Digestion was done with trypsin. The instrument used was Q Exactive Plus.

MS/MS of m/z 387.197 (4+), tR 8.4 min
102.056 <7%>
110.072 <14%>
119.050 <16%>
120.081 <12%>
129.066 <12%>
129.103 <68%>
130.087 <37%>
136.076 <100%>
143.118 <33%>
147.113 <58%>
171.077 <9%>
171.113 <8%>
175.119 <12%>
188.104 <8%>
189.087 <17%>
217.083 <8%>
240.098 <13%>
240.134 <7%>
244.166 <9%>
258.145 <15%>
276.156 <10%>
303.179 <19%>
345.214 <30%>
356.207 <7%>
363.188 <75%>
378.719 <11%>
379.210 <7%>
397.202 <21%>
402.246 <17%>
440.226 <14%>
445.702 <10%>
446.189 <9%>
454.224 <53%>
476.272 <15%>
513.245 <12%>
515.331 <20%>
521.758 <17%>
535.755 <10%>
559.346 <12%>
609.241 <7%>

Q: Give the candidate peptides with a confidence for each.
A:
1. GLKNEHNNYISEK, 0.99

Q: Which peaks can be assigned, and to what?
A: y1 = 147.113, y2 = 276.156, y3 = 363.188, y4 = 476.272, b2 = 171.113, b7^2 = 397.202, b8^2 = 454.224, b9^2 = 535.755, y1-H2O = 129.103, y1-NH3 = 130.087, y2-H2O = 258.145, a2 = 143.118, internal SE-CO = 189.087, internal SE = 217.083, immonium E = 102.056, immonium H = 110.072, immonium Y = 136.076

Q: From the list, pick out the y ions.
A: y1, y2, y3 and y4.

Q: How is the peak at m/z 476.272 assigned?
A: The peak at m/z 476.272 is the ion y4, which here means the last 4 residues (ISEK), charge 1+.